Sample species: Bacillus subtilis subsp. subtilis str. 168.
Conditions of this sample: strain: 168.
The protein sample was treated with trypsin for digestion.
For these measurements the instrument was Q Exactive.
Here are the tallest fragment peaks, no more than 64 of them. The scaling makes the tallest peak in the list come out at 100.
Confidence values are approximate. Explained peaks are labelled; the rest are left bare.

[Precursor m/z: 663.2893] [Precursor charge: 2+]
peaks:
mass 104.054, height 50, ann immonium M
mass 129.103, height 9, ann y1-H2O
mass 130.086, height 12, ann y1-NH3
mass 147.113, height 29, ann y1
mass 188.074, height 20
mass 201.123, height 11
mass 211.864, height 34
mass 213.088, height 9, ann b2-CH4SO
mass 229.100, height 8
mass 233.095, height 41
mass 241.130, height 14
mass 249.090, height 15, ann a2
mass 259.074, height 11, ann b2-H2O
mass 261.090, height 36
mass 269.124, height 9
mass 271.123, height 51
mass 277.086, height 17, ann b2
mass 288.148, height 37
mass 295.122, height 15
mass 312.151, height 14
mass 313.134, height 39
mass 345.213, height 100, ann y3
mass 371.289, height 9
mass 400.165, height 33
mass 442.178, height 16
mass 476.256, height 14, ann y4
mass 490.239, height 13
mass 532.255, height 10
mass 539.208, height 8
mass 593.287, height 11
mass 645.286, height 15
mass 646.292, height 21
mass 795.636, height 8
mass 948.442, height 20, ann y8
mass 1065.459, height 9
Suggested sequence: M[Oxidation]ETNEQTMPTK
Estimated confidence: 0.99
Alternative assignments: none close
Modified residues: oxidation on M1
Chemical formula: C52H88N14O22S2
Calculated monoisotopic mass: 1324.5639 Da
Precursor mass error: +0.1 ppm
Matched intensity: 37%
Neutral mass: 1324.564 Da
Residues whose order the peaks leave open: M1-E2, N4-T7, P9-T10